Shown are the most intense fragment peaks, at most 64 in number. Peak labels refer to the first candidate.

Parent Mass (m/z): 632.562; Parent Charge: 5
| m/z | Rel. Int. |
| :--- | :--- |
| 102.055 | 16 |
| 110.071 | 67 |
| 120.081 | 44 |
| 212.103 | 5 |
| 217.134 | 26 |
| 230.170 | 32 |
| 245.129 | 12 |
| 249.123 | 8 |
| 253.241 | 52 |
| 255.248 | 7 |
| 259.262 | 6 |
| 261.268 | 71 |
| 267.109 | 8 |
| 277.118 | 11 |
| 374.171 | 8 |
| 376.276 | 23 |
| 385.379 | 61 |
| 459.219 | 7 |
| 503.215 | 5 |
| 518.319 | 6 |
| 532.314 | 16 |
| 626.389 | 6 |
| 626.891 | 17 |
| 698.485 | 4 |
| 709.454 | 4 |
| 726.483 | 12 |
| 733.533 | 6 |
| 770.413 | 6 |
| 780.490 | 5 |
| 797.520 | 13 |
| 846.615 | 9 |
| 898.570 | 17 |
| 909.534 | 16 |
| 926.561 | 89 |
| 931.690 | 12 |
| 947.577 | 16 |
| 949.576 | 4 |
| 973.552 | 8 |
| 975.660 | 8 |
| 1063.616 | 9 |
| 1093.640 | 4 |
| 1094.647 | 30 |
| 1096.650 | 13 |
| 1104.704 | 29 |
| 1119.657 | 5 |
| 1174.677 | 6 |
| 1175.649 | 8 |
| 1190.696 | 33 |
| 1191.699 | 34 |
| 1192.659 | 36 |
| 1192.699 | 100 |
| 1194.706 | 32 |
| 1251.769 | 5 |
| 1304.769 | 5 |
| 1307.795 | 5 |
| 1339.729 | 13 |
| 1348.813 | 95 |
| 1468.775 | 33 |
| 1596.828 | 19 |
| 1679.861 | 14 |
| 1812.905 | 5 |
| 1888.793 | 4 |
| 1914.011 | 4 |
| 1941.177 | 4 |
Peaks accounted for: 376.276 y1 +K(tmt) | 733.533 y2 +K(tmt) | 846.615 y3 +L | 975.660 y4 +E | 1104.704 y5 +E | 1251.769 y6 +F | 626.389 y6^2 | 1348.813 y7 +P | 726.483 b4 | 797.520 b5 +A | 926.561 b6 +E | 1063.616 b7 +H | 532.314 b7^2 | 1192.659 b8 +E | 1339.729 b9 +F | 1468.775 b10 +E | 770.413 b11^2 +A | 1596.828 b12 +G | 709.454 b4-NH3 | 780.490 b5-NH3 | 909.534 b6-NH3 | 1679.861 b13-H2O | 698.485 a4 | 898.570 a6 | 217.134 int PF-CO | 245.129 int PF | 249.123 int EF-CO | 267.109 int EH | 277.118 int EF | 374.171 int PFE | 503.215 int PFEE | 973.552 int PFEELK(tmt) | 102.055 Imm-E | 110.071 Imm-H | 120.081 Imm-F | 230.170 whole tag
Putative IDs:
#1 (tmt)-RQIVAEHEFEAGTLPFEELK(tmt)K(tmt) 0.99
Formula: C136[13C]12H235N32[15N]3O40
Monoisotopic mass: 3157.7744 Da
Explained intensity: 57%
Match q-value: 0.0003
Measured neutral mass: 3157.774 Da
Order taken from the database: R1-V4, T13-L14

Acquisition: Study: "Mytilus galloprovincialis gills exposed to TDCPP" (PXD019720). Biological source: Mytilus galloprovincialis. Experimental condition: run type: fraction series; material: gills; mixed conditions: control, solvent control (acetone) and TDCPP 10 µg/L at 7 and 28 days; extract: high pH reversed-phase peptide fraction; fraction: fraction 5. Cleavage enzyme: trypsin. The peptides were measured on LTQ Orbitrap Elite.